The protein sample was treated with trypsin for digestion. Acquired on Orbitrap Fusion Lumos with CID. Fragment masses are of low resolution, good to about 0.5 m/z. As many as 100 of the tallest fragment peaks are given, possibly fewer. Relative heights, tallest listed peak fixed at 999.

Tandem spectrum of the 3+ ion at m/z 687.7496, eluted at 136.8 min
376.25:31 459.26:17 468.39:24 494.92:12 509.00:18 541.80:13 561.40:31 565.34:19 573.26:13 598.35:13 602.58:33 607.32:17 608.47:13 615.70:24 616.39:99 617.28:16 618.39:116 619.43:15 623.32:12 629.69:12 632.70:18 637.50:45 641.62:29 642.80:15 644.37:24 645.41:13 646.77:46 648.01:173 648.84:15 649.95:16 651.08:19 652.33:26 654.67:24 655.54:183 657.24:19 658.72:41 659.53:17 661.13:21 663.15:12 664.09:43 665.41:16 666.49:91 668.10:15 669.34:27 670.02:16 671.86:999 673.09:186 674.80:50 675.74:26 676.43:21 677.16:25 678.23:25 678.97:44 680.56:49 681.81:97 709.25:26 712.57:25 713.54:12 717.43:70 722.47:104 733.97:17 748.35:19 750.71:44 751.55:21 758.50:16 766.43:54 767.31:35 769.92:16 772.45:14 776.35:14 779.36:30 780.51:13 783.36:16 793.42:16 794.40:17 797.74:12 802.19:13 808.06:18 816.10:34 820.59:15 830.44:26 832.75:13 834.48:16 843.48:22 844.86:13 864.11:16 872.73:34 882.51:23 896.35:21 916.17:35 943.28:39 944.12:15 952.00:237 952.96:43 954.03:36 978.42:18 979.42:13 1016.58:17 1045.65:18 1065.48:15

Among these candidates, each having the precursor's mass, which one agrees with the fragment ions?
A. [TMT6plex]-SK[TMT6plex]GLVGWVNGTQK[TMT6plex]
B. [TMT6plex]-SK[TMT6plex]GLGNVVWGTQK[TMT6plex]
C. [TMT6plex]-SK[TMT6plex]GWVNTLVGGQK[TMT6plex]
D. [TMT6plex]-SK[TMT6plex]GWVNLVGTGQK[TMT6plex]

Selected: C, [TMT6plex]-SK[TMT6plex]GWVNTLVGGQK[TMT6plex].

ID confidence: 99%
Identified fragments: 376.25 -> y1, 561.40 -> y3, 616.39 -> b7++, 618.39 -> y4, 619.43 -> y4 iso1, 681.81 -> parent-H2O+++, 717.43 -> y5, 722.47 -> b9++, 830.44 -> y6, 843.48 -> b12++